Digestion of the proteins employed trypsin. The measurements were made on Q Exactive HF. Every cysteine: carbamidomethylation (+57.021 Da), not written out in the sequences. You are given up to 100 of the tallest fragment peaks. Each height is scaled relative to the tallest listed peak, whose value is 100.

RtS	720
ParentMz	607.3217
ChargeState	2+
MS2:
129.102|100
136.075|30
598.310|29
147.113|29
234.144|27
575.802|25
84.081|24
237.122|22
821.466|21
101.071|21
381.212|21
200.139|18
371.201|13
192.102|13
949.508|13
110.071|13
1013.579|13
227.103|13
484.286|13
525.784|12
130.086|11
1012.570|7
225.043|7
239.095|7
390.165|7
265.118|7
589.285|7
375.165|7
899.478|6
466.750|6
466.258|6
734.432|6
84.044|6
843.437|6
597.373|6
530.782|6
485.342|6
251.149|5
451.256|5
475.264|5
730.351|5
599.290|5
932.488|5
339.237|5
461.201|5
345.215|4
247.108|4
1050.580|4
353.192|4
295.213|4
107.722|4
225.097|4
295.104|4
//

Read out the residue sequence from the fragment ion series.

Neutral mass 1212.629 Da (precursor m/z 607.3217, 2+).

From the C-terminus, the y series, with water plus one proton (19.018) as its origin:
y1 147.113: +128.095 = K
y2 234.144: +87.031 = S
y3 371.201: +137.057 = H
y4 484.286: +113.085 = L/I
y5 597.373: +113.087 = L/I
y6 734.432: +137.059 = H
y7 821.466: +87.034 = S
y8 949.508: +128.042 = Q
From the last y ion up to MH+: 264.13 = a gap consistent with T + Y

Beginning at a proton (1.007), read the b ions from the N-terminus:
b2 265.118: +264.111 = a gap consistent with T + Y
b? 730.351: +465.233 = residues not identified by this step
b? 843.437: +113.086 = L/I
Beyond the last b ion, up to the whole peptide (MH+, less water): 352.19 = residues not identified by this step

Putting the steps together: [264.111 Da]QSHLLHSK. This is not a full sequence. L is written for L/I.

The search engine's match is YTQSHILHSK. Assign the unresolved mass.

Gap 264.111 -> YT (264.111)
Its calculated mass is 1212.625 Da, and the precursor gives 1212.629.

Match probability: 99%
Labelled peaks: Q-NH3 immonium (84.04), K-NH3 immonium (84.08), Q immonium (101.07), H immonium (110.07), y_1-H2O (129.10), y_1-NH3 (130.09), Y immonium (136.08), y_1 (147.11), internal-SH (225.10), y_2 (234.14), a_2 (237.12), b_2-H2O (247.11), internal-HI (251.15), b_2 (265.12), y_3-H2O (353.19), y_3 (371.20), b_3-H2O (375.17), y_8-H2O++ (466.26), y_8-NH3++ (466.75), y_8++ (475.26), y_4 (484.29), y_9++ (525.78), y_5 (597.37), parent-H2O++ (598.31), b_6 (730.35), y_6 (734.43), y_7 (821.47), b_7 (843.44), y_8-NH3 (932.49), y_8 (949.51), y_9 (1050.58)